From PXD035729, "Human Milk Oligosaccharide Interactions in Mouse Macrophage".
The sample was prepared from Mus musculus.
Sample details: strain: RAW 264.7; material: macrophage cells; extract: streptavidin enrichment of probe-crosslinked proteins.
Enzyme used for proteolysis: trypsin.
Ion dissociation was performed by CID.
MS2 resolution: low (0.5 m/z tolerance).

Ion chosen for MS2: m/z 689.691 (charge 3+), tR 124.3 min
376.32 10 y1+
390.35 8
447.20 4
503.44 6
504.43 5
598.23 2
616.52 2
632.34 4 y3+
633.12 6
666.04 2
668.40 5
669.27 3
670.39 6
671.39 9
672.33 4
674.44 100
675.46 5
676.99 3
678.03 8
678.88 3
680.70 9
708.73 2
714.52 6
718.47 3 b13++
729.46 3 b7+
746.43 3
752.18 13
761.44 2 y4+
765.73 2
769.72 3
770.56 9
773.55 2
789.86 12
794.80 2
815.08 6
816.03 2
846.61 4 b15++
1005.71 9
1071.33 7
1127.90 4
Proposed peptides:
1. QEPGLGFSFELTEQQK(+229.16) (prob. 0.80)
Observed mass: 2066.051 Da